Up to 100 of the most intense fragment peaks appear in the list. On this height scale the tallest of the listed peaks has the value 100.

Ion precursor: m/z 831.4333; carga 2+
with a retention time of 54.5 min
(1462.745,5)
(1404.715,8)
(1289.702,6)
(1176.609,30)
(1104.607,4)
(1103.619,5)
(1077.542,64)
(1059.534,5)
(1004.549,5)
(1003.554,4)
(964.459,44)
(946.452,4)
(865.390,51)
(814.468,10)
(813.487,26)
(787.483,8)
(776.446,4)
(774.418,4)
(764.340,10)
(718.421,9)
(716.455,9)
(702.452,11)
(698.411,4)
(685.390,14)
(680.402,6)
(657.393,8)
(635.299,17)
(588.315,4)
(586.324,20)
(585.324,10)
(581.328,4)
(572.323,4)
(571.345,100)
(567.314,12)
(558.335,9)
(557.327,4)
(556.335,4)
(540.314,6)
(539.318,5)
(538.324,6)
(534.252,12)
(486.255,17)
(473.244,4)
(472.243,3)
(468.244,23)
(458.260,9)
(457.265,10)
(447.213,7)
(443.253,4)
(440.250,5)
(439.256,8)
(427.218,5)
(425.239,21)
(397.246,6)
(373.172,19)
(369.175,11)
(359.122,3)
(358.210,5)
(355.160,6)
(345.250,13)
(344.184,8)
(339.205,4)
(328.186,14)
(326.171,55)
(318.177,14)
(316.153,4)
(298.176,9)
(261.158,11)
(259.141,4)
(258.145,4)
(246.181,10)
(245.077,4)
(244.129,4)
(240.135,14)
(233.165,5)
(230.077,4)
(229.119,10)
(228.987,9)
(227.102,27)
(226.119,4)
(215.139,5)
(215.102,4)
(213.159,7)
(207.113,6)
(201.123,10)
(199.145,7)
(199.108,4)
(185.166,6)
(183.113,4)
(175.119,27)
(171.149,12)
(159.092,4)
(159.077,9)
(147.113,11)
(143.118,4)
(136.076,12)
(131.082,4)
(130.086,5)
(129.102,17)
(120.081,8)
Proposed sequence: GTVDLVLVTETSEGNK, probability 99%
PTMs: none
Monoisotopic mass: 1660.8519 Da
Error: +0.1 ppm
Backbone bonds with an ion: 13 of 15
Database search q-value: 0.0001
Neutral mass: 1660.852 Da
Explained peaks: y10 at 1077.542, y8 at 865.390, y9 at 964.459, y11 at 1176.609, b5-H2O at 468.244, b4 at 373.172, y6 at 635.299, b5 at 486.255, y1-H2O at 129.102, b3-H2O at 240.135, int. VDL at 328.186, y3 at 318.177, b6-H2O at 567.314, y5 at 534.252, y1 at 147.113, y2 at 261.158, y7 at 764.340, b6 at 585.324, b2 at 159.077, a5 at 458.260, y13 at 1404.715, b4-H2O at 355.160, y12 at 1289.702, b7-H2O at 680.402, y1-NH3 at 130.086, y10-H2O at 1059.534, y9-H2O at 946.452, a2 at 131.082, int. TVD at 316.153, b7 at 698.411, b3 at 258.145, y2-NH3 at 244.129, int. LVTE at 443.253, a6 at 557.327

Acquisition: Sample details: organism: Metallosphaera javensis; material: whole cells; treatment: none (host monoculture). The digestion used trypsin. The instrument was Orbitrap Exploris 480, and the fragmentation method was HCD.